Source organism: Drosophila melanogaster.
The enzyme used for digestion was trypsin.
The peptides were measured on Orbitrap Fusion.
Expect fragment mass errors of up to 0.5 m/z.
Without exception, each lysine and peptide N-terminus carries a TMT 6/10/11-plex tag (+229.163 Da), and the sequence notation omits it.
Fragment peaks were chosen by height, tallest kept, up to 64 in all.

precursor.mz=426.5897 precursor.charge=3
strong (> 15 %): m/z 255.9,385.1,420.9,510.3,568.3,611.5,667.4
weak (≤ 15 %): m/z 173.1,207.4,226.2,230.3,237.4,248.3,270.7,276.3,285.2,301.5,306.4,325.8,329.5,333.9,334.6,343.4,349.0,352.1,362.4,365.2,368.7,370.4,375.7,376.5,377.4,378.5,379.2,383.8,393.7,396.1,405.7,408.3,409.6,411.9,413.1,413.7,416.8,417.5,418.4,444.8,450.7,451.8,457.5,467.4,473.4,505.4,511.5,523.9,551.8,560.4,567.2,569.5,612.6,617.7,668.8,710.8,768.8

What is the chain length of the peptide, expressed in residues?
A total of 9 residues.

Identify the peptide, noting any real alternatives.
LPQVTPHTR [0.99]

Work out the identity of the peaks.
255.9  y4^2
276.3  y2
306.4  y5^2
334.6  b4^2
343.4  b1
375.7  b5-H2O^2
385.1  b5^2
420.9  p-H2O^3
510.3  y4
511.5  y4+i
568.3  b3
569.5  b3+i
611.5  y5
612.6  y5+i
667.4  b4

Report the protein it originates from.
26S proteasome regulatory subunit 4 (Rpt2, P48601), residues 48 to 56.